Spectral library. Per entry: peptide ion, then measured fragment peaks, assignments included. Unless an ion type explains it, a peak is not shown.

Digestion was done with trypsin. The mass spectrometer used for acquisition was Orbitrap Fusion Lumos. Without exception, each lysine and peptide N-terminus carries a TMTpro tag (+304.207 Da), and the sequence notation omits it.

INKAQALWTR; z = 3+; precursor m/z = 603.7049
276.167 29 y2
305.214 79 whole tag
418.299 59 b1
504.346 34 a2
518.343 83 b4²⁺
532.341 100 b2
582.372 72 b5²⁺
598.031 31 prec-NH3³⁺
617.891 93 b6²⁺
646.367 40 y5
674.434 86 b7²⁺
696.406 38 y9²⁺
Confidence in the match: 99%

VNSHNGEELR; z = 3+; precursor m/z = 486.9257
110.071 77 immonium H
175.119 25 y1
252.109 5 HN internal
271.177 7 y2-NH3
288.203 40 y2
305.215 5 whole tag
316.114 5 GEE internal
371.712 10 b4²⁺
376.288 8 a1
404.283 29 b1
417.245 13 y3
419.196 7 y7-NH3²⁺
427.710 17 y7²⁺
428.734 14 b5²⁺
457.245 9 b6²⁺
481.251 18 prec-NH3³⁺
518.326 53 b2
521.766 11 b7²⁺
546.288 5 y4
577.363 27 a3
577.777 5 b8-NH3²⁺
586.287 12 b8²⁺
587.347 21 b3-H2O
603.309 60 y5
605.358 73 b3
699.340 7 y6-H2O
700.325 33 y6-NH3
717.352 100 y6
837.384 6 y7-NH3
854.411 17 y7
941.445 15 y8
1038.463 8 y9-NH3
1055.485 23 y9
Confidence in the match: 99%

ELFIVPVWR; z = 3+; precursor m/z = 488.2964
120.081 23 immonium F
279.163 17 y4²⁺
344.171 8 y2-NH3
434.257 29 b1
540.295 12 y4-NH3
547.340 59 b2
557.318 100 y4
656.387 23 y5
694.409 96 b3
769.469 11 y6
807.497 12 b4
Confidence in the match: 99%

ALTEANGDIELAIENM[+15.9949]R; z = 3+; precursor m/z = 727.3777
305.213 100 whole tag
489.335 35 b2
501.240 27 y4-CH4SO
565.239 33 y4
572.371 30 b3-H2O
590.382 26 b3
614.323 43 y5-CH4SO
685.360 57 y6-CH4SO
719.425 86 b4
749.360 44 y6
790.460 67 b5
798.445 33 y7-CH4SO
927.487 59 y8-CH4SO
1059.527 36 b8-NH3
1076.552 83 b8
Confidence in the match: 99%

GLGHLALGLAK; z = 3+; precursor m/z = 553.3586
110.071 21 immonium H
305.214 4 whole tag
335.204 100 b4²⁺
391.745 43 b5²⁺
427.264 32 b6²⁺
451.320 22 y1
475.320 5 b2
483.805 4 b7²⁺
512.318 6 b8²⁺
522.357 26 y2
532.341 54 b3
635.441 7 y3
641.405 5 a4
669.400 20 b4
692.462 26 y4
782.484 3 b5
805.546 11 y5
876.582 8 y6
989.661 1 y7
Confidence in the match: 99%